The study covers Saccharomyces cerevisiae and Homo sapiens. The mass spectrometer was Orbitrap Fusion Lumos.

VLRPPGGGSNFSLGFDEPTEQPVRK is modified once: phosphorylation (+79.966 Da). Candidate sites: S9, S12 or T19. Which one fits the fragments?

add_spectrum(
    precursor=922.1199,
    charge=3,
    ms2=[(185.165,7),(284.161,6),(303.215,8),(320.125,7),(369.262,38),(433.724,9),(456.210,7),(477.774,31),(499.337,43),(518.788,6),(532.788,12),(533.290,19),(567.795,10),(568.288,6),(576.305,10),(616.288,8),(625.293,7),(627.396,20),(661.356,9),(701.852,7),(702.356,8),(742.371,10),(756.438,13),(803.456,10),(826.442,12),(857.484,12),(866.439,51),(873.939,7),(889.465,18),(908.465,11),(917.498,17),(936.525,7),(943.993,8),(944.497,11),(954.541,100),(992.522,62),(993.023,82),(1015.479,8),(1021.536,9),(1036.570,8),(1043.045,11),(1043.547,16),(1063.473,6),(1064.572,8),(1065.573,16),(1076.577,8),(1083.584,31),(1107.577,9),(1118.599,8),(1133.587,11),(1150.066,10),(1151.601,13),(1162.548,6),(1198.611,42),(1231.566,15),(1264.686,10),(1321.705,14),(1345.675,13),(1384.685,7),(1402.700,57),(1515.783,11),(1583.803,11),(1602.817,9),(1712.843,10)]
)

The location is S9: VLRPPGGGS(ph)NFSLGFDEPTEQPVRK. A fit to b_10 at 1015.479, b_11 at 1162.548 and y_14 at 1602.817 is obtained with S9 and not with S12. Judged by y_8 at 954.541, y_10 at 1198.611 and y_12 at 1402.700, the fit is to S9 and not to T19.

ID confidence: 0.99
Explained peaks: 303.215 (y_2 +RK) | 499.337 (y_4 +PV) | 627.396 (y_5 +Q) | 756.438 (y_6 +E) | 857.484 (y_7 +T) | 954.541 (y_8 +P) | 477.774 (y_8++) | 1083.584 (y_9 +E) | 1198.611 (y_10 +D) | 1345.675 (y_11 +F) | 1402.700 (y_12 +G) | 701.852 (y_12++) | 1515.783 (y_13 +L) | 1602.817 (y_14 +S) | 369.262 (b_3 +VLR) | 1015.479 (b_10) | 1162.548 (b_11 +F) | 625.293 (b_12++ +S) | 1231.566 (b_23++) | 936.525 (y_8-H2O) | 1065.573 (y_9-H2O) | 533.290 (y_9-H2O++) | 1384.685 (y_12-H2O) | 866.439 (y_15-H2O++) | 803.456 (b_9-H3PO4) | 917.498 (b_10-H3PO4) | 1064.572 (b_11-H3PO4) | 532.788 (b_11-H3PO4++) | 1151.601 (b_12-H3PO4) | 576.305 (b_12-H3PO4++) | 616.288 (b_12-H2O++) | 1264.686 (b_13-H3PO4) | 1321.705 (b_14-H3PO4) | 661.356 (b_14-H3PO4++) | 1583.803 (b_16-H3PO4) | 1712.843 (b_17-H3PO4) | 185.165 (a_2) | 889.465 (prec-H3PO4+++) | 320.125 (int GFD) | 456.210 (int PTEQ) | 702.356 (y_12++ 13C)